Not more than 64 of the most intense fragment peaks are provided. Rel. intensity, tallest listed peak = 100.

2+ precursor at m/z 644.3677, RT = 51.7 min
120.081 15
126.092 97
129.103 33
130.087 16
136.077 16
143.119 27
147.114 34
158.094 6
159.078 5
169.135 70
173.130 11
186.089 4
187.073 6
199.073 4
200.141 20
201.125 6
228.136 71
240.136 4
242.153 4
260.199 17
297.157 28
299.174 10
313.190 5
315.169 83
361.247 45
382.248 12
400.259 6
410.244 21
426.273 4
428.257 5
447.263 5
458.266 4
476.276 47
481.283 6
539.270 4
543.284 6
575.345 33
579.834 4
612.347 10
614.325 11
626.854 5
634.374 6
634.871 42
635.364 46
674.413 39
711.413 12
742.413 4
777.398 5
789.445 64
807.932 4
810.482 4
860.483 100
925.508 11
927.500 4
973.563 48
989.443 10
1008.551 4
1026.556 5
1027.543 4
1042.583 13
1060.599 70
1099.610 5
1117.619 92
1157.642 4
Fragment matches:
  129.10 y1-18
  130.09 y1-17
  143.12 a1
  147.11 y1
  159.08 internal-AD-28
  173.13 internal-SL-28
  187.07 internal-AD
  200.14 a2
  201.13 internal-SL
  228.14 b2
  260.20 y2
  297.16 b3-18
  315.17 b3
  361.25 y3
  400.26 a4
  410.24 b4-18
  428.26 b4
  458.27 y4-18
  476.28 y4
  481.28 b5-18
  575.35 y5
  614.33 b6
  635.36 parent-18^2
  674.41 y6
  789.45 y7
  860.48 y8
  973.56 y9
  1042.58 y10-18
  1060.60 y10
  1099.61 y11-18
  1117.62 y11
Best hit: (ac)-KGSLADVVDTLK (very strong, 98%)
Calculated mass: 1286.7082 Da; Share of listed intensity explained: 71%; Bond coverage: 11 of 11; Precursor neutral mass: 1286.721 Da

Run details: The sample comes from Homo sapiens. The digestion used trypsin. The spectra were recorded with HCD fragmentation.